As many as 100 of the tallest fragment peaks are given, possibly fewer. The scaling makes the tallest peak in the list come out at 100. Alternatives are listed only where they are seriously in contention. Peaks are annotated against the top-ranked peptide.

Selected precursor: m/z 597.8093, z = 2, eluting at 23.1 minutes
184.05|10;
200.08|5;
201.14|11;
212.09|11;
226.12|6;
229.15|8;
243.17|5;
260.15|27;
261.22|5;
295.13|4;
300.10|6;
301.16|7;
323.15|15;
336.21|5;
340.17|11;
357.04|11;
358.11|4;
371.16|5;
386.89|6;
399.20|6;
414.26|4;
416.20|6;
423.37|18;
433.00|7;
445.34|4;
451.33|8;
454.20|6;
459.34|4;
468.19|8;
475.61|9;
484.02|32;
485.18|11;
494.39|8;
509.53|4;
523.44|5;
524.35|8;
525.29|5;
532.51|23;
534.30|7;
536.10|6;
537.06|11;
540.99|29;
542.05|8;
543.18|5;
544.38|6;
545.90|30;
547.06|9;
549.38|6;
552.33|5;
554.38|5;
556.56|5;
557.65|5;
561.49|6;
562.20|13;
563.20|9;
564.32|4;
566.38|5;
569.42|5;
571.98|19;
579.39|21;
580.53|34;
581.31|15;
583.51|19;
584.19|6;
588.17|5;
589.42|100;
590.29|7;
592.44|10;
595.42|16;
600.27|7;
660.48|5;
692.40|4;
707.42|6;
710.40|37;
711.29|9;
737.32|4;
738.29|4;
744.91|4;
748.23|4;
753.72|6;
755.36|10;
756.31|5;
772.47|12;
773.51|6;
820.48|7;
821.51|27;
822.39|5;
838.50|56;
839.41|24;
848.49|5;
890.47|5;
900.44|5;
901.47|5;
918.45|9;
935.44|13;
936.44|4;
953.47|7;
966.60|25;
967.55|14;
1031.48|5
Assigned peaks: 201.14 [a2]; 212.09 [b2-NH3]; 229.15 [b2]; 260.15 [y2]; 340.17 [b3-NH3]; 423.37 [y3]; 484.02 [y8(2+)]; 494.39 [y4]; 540.99 [y9(2+)]; 595.42 [y5]; 600.27 [b5]; 692.40 [y6-H2O]; 710.40 [y6]; 711.29 [y6 isotope]; 755.36 [b7-NH3]; 756.31 [b7-NH3 isotope]; 772.47 [b7]; 773.51 [b7 isotope]; 820.48 [y7-H2O]; 821.51 [y7-NH3]; 822.39 [y7-NH3 isotope]; 838.50 [y7]; 839.41 [y7 isotope]; 918.45 [b8-NH3]; 935.44 [b8]; 936.44 [b8 isotope]; 966.60 [y8]; 967.55 [y8 isotope]; 1031.48 [b9-NH3]
Leading candidate: NNKQDTAYLK - confident
Chemical formula: C51H83N15O18
Mass error: -0.0 ppm
Matched intensity: 41%
Neutral mass: 1193.604 Da

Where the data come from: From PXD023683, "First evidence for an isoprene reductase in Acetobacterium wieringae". Experimental condition: organism: enrichment culture (Acetobacterium wieringae and Comamonas sp.); material: cells; medium: H2/bicarbonate minimal medium; treatment: no isoprene; time: 10 days. The digest was prepared with trypsin. Setup: Orbitrap Fusion Lumos, HCD. Fragment tolerance: 0.5 m/z.